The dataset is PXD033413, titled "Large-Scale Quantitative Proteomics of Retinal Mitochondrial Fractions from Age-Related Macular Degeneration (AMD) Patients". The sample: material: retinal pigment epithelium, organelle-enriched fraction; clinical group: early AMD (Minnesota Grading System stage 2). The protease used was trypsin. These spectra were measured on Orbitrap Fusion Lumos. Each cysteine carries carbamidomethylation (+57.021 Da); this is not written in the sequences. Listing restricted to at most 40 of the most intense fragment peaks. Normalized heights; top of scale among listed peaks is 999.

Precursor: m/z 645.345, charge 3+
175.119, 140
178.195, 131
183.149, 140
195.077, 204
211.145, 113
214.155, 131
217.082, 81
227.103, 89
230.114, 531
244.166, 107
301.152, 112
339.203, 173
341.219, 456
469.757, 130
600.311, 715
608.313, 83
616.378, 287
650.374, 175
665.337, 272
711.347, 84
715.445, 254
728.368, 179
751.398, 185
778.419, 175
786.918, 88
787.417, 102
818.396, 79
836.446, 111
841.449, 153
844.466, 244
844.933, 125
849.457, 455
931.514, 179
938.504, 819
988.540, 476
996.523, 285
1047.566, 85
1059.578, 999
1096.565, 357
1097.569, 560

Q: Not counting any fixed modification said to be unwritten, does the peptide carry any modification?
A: No modifications to list.

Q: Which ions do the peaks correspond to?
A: 175.119 = y1 +R; 600.311 = y5; 728.368 = y6 +Q; 841.449 = y7 +L; 938.504 = y8 +P; 469.757 = y8^2+; 608.313 = b5; 665.337 = b6 +G; 778.419 = b7 +L; 849.457 = b8 +A; 996.523 = b9 +F; 711.347 = y6-NH3; 339.203 = int(PLQ)

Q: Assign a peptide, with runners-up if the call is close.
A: HQTLQGLAFPLQPEAQR
Estimated probability: 99%

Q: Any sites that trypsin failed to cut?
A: Zero missed sites.